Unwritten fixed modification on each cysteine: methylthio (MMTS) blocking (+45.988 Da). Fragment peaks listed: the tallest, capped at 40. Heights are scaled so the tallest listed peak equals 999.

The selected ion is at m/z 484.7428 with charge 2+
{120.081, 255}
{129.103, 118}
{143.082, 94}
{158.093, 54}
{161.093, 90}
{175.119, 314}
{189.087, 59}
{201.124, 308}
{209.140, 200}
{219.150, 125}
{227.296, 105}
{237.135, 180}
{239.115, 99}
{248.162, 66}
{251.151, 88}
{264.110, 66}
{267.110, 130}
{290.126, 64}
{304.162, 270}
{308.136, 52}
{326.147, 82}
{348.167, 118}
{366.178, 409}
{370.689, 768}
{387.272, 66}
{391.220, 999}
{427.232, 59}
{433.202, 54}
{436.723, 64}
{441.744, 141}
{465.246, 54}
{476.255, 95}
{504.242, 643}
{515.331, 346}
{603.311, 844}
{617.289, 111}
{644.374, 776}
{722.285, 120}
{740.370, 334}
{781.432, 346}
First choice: DIHVAEER
Conf.: 0.99
Elemental formula: C40H65N13O15; Theoretical neutral mass: 967.4723 Da; Precursor error: -1.3 ppm; Share of listed intensity explained: 51%; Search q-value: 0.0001; Precursor neutral mass: 967.471 Da
Fragment matches:
158.093 → y_1-NH3
175.119 → y_1
201.124 → a_2
209.140 → int. HV-CO
237.135 → int. HV
251.151 → int. IH
304.162 → y_2
348.167 → b_3-H2O
366.178 → b_3
370.689 → y_6(2+)
427.232 → y_7(2+)
433.202 → y_3
465.246 → b_4
504.242 → y_4
603.311 → y_5
740.370 → y_6

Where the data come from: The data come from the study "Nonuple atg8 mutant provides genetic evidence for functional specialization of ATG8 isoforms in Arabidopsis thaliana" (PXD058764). Derived from Arabidopsis thaliana. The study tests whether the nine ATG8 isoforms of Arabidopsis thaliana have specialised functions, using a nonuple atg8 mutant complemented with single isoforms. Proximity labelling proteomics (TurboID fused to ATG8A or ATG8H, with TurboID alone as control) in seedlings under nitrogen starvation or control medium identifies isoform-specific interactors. Digest: trypsin. The measurements used Orbitrap Exploris 480 as the mass spectrometer and HCD for fragmentation.